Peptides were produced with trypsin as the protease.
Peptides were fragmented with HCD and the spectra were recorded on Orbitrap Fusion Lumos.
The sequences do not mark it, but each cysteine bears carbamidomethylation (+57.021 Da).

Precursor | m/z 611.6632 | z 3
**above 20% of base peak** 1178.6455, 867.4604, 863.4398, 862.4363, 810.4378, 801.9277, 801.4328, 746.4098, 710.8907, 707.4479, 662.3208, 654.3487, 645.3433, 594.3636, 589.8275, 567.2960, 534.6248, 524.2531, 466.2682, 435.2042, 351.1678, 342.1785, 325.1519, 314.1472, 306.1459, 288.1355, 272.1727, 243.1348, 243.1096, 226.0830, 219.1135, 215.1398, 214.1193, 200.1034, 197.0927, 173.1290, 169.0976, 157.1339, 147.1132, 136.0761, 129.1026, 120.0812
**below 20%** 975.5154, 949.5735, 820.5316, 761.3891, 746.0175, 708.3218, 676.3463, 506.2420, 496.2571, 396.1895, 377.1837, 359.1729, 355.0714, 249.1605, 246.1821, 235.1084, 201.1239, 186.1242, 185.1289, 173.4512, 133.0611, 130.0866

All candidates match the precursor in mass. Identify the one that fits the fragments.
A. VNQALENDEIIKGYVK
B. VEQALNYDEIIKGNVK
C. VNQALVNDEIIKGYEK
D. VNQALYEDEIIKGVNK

A. The b and y ion matches total 16 for A, 5 for B, 8 for C and 8 for D.

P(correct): 0.99
Interpreted peaks: 147.1132 (y1), 246.1821 (y2), 466.2682 (y4), 594.3636 (y5), 707.4479 (y6), 820.5316 (y7), 949.5735 (y8), 1178.6455 (y10), 589.8275 (y10++), 654.3487 (y11++), 710.8907 (y12++), 746.4098 (y13++), 810.4378 (y14++), 867.4604 (y15++), 214.1193 (b2), 342.1785 (b3), 129.1026 (y1-H2O), 130.0866 (y1-NH3), 645.3433 (y11-H2O++), 801.4328 (y14-H2O++), 801.9277 (y14-NH3++), 197.0927 (b2-NH3), 325.1519 (b3-NH3), 396.1895 (b4-NH3), 186.1242 (a2), 157.1339 (int(AL-CO)), 185.1289 (int(AL)), 200.1034 (int(QA)), 215.1398 (int(LE-CO)), 243.1096 (int(NQ)), 243.1348 (int(LE)), 314.1472 (int(NQA)), 136.0761 (imm Y)